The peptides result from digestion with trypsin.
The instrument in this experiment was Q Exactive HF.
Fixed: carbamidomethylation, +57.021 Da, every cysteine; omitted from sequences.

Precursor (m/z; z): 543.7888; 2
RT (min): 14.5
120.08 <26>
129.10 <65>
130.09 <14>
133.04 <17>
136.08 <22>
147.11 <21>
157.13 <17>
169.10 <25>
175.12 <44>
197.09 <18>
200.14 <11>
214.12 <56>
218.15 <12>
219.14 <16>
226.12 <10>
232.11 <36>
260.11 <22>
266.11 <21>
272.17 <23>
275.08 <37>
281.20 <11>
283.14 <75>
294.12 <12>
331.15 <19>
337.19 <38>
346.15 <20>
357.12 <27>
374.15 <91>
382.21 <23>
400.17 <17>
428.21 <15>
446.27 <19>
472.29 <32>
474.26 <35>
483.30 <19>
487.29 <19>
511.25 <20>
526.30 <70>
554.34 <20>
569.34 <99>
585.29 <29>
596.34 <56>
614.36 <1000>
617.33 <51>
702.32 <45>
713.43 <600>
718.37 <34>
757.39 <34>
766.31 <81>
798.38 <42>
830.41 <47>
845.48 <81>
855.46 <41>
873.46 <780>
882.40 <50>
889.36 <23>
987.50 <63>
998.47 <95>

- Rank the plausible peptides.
  VNCVAPGLTR
Assignment confidence: near certain
Next best: none in contention

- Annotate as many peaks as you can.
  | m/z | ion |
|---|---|
| 175.12 | y(1) |
| 446.27 | y(4) |
| 272.17 | y(5)^2 |
| 614.36 | y(6) |
| 713.43 | y(7) |
| 873.46 | y(8) |
| 987.50 | y(9) |
| 214.12 | b(2) |
| 374.15 | b(3) |
| 526.30 | y(5)-NH3 |
| 855.46 | y(8)-H2O |
| 197.09 | b(2)-NH3 |
| 357.12 | b(3)-NH3 |
| 346.15 | a(3) |
| 169.10 | int(AP) |
| 226.12 | int(APG) |
| 232.11 | int(CV-CO) |
| 260.11 | int(CV) |
| 275.08 | int(NC) |
| 331.15 | int(CVA) |
| 133.04 | C(cam) immonium |